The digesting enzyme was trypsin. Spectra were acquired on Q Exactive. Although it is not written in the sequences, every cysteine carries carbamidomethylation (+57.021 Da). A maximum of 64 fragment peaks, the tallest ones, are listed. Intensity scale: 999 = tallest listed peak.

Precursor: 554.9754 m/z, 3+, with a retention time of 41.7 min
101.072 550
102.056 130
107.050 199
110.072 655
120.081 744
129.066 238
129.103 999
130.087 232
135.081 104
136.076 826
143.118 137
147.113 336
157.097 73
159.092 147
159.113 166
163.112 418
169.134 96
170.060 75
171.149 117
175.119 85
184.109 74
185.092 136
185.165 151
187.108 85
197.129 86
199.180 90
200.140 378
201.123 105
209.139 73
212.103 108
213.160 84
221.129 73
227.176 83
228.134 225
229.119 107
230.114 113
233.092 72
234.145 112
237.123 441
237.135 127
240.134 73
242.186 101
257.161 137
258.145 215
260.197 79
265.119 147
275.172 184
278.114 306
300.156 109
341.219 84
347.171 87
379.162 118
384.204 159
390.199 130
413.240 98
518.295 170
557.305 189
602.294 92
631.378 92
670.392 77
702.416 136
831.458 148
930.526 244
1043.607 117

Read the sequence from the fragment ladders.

The neutral mass is 1661.904 Da for the 3+ precursor at m/z 554.9754.

Series: y; read from: C-terminus; start: water plus a proton (19.018):
y1 147.113: +128.095 = K
y2 275.172: +128.059 = Q
y3 390.199: +115.027 = D
y4 518.295: +128.096 = K
y5 631.378: +113.083 = L/I
y6 702.416: +71.038 = A
y7 831.458: +129.042 = E
y8 930.526: +99.068 = V
y9 1043.607: +113.081 = L/I
End of the y ladder to MH+: 619.30 = an open gap

b series from the N-terminal end, starting value H+ (1.007):
b? 129.066: +128.059 = a gap that fits Q, or A + G (order open)
b? 230.114: +101.048 = T

Between the cleavages of b 230.114 and y 1043.607, by the precursor mass: 390.20 = an open gap

So far the sequence reads <128.059>T<390.20>LVEALKDQK, with masses in place of the unread parts. Mass does not tell L from I, so L stands for either.

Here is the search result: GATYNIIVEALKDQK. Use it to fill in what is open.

128.059 Da is GA, whose residues add up to 128.059.
390.20 Da is YNI, whose residues add up to 390.190.
Total: 1661.899 Da calculated, 1661.904 Da from the precursor.

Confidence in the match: firm
Peak assignments: a2 at 101.072, imm. E at 102.056, b2 at 129.066, y1-H2O at 129.103, y1-NH3 at 130.087, imm. Y at 136.076, y1 at 147.113, b3-H2O at 212.103, b3 at 230.114, y2-H2O at 257.161, y2-NH3 at 258.145, y2 at 275.172, internal VEA at 300.156, internal NII at 341.219, internal TYN at 379.162, y3 at 390.199, internal IVEA at 413.240, y4 at 518.295, b6-H2O at 602.294, y5 at 631.378, y6 at 702.416, y7 at 831.458, y8 at 930.526, y9 at 1043.607